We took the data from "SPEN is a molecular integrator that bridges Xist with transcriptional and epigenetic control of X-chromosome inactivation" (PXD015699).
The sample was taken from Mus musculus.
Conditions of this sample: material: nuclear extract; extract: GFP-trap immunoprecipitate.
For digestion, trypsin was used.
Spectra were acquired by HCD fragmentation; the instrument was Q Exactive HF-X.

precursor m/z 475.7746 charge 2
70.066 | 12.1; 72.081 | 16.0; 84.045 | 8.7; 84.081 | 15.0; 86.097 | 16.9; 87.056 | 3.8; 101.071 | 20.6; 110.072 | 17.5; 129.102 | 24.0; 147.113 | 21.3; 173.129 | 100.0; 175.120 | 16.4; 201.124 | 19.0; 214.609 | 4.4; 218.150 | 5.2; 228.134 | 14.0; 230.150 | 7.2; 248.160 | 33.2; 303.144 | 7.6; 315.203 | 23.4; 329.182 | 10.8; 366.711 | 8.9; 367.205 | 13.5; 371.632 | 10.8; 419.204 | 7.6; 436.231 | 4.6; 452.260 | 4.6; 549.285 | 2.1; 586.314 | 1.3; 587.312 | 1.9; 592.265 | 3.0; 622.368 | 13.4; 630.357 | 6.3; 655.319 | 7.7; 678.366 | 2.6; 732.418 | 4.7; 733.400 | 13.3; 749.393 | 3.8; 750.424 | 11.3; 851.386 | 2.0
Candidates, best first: {"SIQGIHPAK": 0.99}
Modifications: none | Explained intensity: 68% | Backbone bonds with an ion: 6 of 8 | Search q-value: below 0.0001 | Protein match: RNA-binding protein 33 (Rbm33, Q9CXK9) | Residues: 1114-1122 | Residues the ladder does not order: S1-I2, G4-I5
Assigned peaks: 147.113 = y1, 218.150 = y2, 315.203 = y3, 452.260 = y4, 622.368 = y6, 750.424 = y7, 201.124 = b2, 329.182 = b3, 733.400 = b7, 367.205 = b7²⁺, 129.102 = y1-H2O, 173.129 = a2, 436.231 = internal-QGIH, 70.066 = imm P, 84.045 = imm Q-NH3, 84.081 = imm K-NH3, 86.097 = imm L/I, 101.071 = imm Q, 110.072 = imm H